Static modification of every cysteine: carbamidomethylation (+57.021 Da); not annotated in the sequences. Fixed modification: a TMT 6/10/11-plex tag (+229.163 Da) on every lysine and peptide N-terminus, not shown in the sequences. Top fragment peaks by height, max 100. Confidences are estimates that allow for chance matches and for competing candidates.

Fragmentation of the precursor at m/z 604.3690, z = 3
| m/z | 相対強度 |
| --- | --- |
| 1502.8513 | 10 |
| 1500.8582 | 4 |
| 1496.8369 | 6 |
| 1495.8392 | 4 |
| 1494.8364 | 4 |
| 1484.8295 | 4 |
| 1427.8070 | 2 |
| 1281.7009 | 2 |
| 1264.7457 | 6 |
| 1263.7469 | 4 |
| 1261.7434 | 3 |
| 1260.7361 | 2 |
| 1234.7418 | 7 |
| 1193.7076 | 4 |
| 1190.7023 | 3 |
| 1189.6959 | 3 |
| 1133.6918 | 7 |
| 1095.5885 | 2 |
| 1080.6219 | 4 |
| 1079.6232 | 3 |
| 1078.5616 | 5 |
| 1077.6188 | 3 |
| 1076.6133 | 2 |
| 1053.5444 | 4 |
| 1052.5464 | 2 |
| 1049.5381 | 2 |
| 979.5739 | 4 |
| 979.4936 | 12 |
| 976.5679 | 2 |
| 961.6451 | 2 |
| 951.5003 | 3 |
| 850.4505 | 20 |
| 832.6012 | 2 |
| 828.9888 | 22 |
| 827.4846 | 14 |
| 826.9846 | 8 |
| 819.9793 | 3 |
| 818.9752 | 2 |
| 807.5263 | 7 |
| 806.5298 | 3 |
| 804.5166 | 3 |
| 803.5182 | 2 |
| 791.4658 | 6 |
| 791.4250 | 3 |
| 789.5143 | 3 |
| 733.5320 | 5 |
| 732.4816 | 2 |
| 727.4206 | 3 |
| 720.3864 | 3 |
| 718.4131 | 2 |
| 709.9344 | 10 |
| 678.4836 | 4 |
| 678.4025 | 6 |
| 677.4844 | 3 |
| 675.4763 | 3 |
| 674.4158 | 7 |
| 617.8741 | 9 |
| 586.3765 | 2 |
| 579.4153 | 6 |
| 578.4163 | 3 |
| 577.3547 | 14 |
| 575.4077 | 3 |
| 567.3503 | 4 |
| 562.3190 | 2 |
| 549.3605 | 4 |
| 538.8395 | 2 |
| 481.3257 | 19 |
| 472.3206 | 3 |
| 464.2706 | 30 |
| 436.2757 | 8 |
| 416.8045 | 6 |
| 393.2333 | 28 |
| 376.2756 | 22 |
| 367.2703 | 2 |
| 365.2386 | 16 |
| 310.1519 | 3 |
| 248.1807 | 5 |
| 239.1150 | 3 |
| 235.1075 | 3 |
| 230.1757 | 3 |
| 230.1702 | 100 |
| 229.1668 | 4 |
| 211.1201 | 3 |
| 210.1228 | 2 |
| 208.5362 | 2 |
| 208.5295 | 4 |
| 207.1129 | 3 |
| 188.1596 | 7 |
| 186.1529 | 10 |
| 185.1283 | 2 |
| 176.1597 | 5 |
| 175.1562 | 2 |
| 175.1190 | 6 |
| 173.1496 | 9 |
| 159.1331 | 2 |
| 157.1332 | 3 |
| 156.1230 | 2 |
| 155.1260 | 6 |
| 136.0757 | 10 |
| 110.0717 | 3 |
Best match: YALTGDEVKK 0.99
Formula: C74[13C]12H142N15[15N]3O23
Calculated monoisotopic mass: 1810.0809 Da
Error: +2.4 ppm
Share of listed intensity explained: 56%
Cleavages seen: 9 of 9
Fragment annotation:
- imm(Y), 136.0757
- tag ion, 230.1702
- a1, 365.2386
- y2++, 367.2703
- y1, 376.2756
- b1, 393.2333
- y3++, 416.8045
- a2, 436.2757
- b2, 464.2706
- y4-H2O++, 472.3206
- y4++, 481.3257
- y5++, 538.8395
- a3, 549.3605
- y6++, 567.3503
- b3, 577.3547
- int. EVK, 586.3765
- y7++, 617.8741
- y8++, 674.4158
- b4, 678.4025
- y9++, 709.9344
- b9++, 718.4131
- y2, 733.5320
- y3, 832.6012
- b6, 850.4505
- a7, 951.5003
- y4, 961.6451
- b7, 979.4936
- b8, 1078.5616
- y6, 1133.6918
- y7, 1234.7418

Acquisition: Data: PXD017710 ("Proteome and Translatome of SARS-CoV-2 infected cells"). Source organism: Homo sapiens. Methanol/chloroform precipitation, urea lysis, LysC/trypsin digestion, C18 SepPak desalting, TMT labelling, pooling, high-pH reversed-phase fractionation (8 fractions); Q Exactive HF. Conditions of this sample: run type: fraction series; material: cells; fraction: 5. Proteolytic enzyme: trypsin. Acquired on Q Exactive HF with HCD.